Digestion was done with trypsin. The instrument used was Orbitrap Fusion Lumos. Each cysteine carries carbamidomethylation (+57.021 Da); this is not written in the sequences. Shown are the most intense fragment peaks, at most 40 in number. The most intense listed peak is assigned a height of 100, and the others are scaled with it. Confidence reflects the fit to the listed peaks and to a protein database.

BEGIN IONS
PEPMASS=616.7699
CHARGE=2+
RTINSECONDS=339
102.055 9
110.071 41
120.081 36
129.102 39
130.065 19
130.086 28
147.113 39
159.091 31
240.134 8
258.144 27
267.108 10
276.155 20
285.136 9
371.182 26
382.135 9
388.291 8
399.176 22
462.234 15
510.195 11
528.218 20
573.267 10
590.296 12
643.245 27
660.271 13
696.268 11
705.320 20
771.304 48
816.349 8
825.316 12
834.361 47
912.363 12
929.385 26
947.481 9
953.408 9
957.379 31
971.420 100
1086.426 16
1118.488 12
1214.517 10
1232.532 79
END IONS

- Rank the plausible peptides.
  GGFHEDQWEK - firm

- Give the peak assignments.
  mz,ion
102.06,imm E
110.07,imm H
120.08,imm F
129.10,y1-H2O
130.09,y1-NH3
147.11,y1
159.09,imm W
258.14,y2-H2O
267.11,internal HE
276.16,y2
285.14,internal FH
371.18,a4
382.14,internal HED
399.18,b4
462.23,y3
510.20,internal HEDQ
528.22,b5
573.27,y4-NH3
590.30,y4
643.25,b6
705.32,y5
771.30,b7
816.35,y6-H2O
834.36,y6
929.39,a8
953.41,y7-H2O
957.38,b8
971.42,y7
1086.43,b9
1118.49,y8
1232.53,parent

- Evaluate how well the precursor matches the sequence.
  m/z calculated: 616.7702. Resulting error: -0.4 ppm.

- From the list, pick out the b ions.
  b4, b5, b6, b7, b8 and b9.

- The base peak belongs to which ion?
  For m/z 971.420, the assignment is y7: the last 7 residues (HEDQWEK), charge 1+.

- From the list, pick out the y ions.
  y1, y2, y3, y4, y5, y6, y7 and y8.